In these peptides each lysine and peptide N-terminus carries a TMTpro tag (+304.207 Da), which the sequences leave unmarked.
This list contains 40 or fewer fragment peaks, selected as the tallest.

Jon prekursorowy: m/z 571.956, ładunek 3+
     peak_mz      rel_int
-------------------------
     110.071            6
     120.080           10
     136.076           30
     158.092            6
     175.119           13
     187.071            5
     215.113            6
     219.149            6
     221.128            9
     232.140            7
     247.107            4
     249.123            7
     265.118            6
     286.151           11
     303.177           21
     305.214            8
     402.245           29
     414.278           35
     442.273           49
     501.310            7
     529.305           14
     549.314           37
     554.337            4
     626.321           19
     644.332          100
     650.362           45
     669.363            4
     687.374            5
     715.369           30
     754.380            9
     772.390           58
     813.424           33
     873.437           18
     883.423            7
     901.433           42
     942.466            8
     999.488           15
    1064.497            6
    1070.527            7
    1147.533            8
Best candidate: HSDAGEYTFVAGR (prob. 99%)
Elemental formula: C69[13C]7H113N19[15N]2O24 | Calculated mass: 1712.8443 Da | Share of listed intensity explained: 98% | Backbone bonds with an ion: 12 of 12 | Source protein: Titin (Ttn, A2ASS6)
Fragment matches:
mz,ion
644.332,b(3)
772.390,b(5)
442.273,b(1)
650.362,y(6)
901.433,b(6)
549.314,y(5)
414.278,a(1)
813.424,y(7)
715.369,b(4)
136.076,Imm-Y
402.245,y(4)
303.177,y(3)
626.321,b(3)-H2O
873.437,a(6)
999.488,y(9)
529.305,b(2)
175.119,y(1)
286.151,y(3)-NH3
120.080,Imm-F
754.380,b(5)-H2O
221.128,int(TF-CO)
1147.533,b(8)-H2O
942.466,y(8)
305.214,whole tag
501.310,a(2)
883.423,b(6)-H2O
232.140,y(2)
1070.527,y(10)
249.123,int(TF)
110.071,Imm-H
158.092,y(1)-NH3
1064.497,b(7)
265.118,int(YT)
215.113,y(2)-NH3
687.374,a(4)
187.071,int(DA)
247.107,int(YT-H2O)

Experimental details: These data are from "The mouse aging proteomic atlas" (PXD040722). Organism(s): Mus musculus. The sample: strain: C57BL/6J; genotype: wild type; mixed in run: ages 6, 15, 24 and 30 months. The peptides come from proteins digested with trypsin. Measurements were performed with Orbitrap Fusion Lumos as the instrument.